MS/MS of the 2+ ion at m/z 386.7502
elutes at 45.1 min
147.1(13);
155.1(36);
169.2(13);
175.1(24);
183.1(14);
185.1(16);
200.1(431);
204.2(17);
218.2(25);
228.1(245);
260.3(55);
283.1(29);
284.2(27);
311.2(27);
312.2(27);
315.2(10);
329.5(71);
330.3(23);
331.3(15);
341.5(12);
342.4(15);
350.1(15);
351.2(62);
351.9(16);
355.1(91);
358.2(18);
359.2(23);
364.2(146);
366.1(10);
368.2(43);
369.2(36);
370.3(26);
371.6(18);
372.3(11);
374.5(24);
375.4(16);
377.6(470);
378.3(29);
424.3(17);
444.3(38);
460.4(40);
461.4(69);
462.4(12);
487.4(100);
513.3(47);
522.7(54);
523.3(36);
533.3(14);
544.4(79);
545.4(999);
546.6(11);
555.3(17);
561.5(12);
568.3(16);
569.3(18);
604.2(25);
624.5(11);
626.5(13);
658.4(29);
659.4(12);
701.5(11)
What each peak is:
- 200.1: a2
- 218.2: y2
- 228.1: b2
- 311.2: b3-H2O
- 377.6: precursor-H2O++
- 444.3: y4
- 545.4: y5
- 546.6: y5 isotope
- 658.4: y6
- 659.4: y6 isotope
Top hit: [+57.0215]-GITILAK (0.70)
Measured neutral mass: 771.486 Da

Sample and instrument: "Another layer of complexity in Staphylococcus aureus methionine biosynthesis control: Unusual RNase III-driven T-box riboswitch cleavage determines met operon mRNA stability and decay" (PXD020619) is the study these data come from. Biological source: Staphylococcus aureus subsp. aureus str. Newman. The sample: strain: Newman; material: cells; medium: chemically defined medium without methionine; treatment: methionine addition after methionine deprivation; dose: 10 mM methionine; time: 240 min after methionine addition; method: Orbitrap Elite, label-free. Protein cleavage by trypsin. Tandem mass spectra were obtained by CID. Fragment tolerance: 0.5 m/z.